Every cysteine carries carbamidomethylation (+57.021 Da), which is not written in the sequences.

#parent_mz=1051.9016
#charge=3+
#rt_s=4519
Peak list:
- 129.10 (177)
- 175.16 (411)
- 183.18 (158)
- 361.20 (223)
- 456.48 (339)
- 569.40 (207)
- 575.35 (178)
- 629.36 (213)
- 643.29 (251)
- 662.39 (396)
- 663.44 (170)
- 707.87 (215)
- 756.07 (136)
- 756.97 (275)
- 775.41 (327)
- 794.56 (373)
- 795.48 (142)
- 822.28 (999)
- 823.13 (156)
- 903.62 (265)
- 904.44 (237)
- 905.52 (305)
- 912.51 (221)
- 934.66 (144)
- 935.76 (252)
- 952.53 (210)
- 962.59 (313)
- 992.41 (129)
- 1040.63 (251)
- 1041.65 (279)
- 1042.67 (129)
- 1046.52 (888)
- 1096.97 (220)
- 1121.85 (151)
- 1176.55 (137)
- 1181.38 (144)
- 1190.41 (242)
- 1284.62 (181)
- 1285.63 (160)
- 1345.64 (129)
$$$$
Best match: IADRLPKPAPLLELDVQNEEHLSTLADR (confidence 99%)
Chemical formula: C138H229N39O45
Monoisotopic mass: 3152.6830 Da
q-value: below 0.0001
Protein: Enoyl-[acyl-carrier-protein] reductase [NADH] (inhA, P42829)
Observed mass: 3152.683 Da
Order taken from the database: I1-D3, R4-L5, P6-K7, P8-A9, P10-E13, L14-D15, V16-Q17, T24-L25, A26-D27
Peak labels:
- y1+, 175.16
- y3+, 361.20
- y5+, 575.35
- y6+, 662.39
- y7+, 775.41
- y8+, 912.51
- y11+, 1284.62
- y19++, 1096.97
- y25+++, 952.53
- b5+, 569.40
- b7+, 794.56
- b9+, 962.59
- b13++, 707.87
- b15++, 822.28
- b17++, 935.76
- b18++, 992.41
- b20++, 1121.85
- b21++, 1190.41
- a9+, 934.66
- b12++ or y11++, 643.29
- y9+ or b10-H2O+, 1041.65
- y6+ isotope, 663.44
- b7+ isotope, 795.48
- y11+ isotope, 1285.63

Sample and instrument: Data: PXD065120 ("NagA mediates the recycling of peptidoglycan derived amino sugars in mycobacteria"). The sample originates from Mycolicibacterium smegmatis. Sample conditions: material: whole cells; medium: Middlebrook 7H9; time: mid-exponential phase (OD600 0.8); genotype: wild type. Digestion enzyme: trypsin. Recorded on Orbitrap Fusion. MS2 resolution: low (0.5 m/z tolerance).